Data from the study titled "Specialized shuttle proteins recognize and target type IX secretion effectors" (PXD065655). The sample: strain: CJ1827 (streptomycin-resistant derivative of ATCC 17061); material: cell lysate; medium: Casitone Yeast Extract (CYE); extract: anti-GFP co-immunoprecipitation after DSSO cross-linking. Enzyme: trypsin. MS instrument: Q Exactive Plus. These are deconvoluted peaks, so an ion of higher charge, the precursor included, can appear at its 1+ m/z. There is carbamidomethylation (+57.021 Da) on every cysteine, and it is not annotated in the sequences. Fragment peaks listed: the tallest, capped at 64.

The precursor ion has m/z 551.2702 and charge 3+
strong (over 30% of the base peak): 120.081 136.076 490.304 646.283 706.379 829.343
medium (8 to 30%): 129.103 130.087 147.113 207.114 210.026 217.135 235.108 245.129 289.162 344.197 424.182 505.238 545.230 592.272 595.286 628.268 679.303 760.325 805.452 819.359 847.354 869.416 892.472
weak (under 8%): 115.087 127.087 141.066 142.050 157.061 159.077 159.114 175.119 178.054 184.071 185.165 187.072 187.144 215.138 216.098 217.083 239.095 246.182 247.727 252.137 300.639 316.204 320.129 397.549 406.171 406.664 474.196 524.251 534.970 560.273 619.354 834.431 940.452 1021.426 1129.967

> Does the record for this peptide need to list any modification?
No, none to report.

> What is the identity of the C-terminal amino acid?
K (lysine).

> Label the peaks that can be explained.
120.08: imm. F, 129.10: y1-18, 130.09: y1-17, 141.07: internal-SA-18, 147.11: y1, 159.08: internal-SA, 216.10: internal-TN, 217.08: internal-SE, 217.14: internal-PF-28, 245.13: internal-PF, 246.18: y2, 344.20: internal-PFV, 424.18: b8^2, 474.20: b4, 490.30: y4, 545.23: b5, 619.35: y5, 628.27: b6-18, 646.28: b6, 706.38: y6, 760.33: b7, 805.45: y7, 819.36: a8, 829.34: b8-18, 847.35: b8, 892.47: y8

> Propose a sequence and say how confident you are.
{"DRDSATNSVSEPFVK": 0.99}

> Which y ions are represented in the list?
y1, y2, y4, y5, y6, y7 and y8.

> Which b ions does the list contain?
b4, b5, b6, b7 and b8.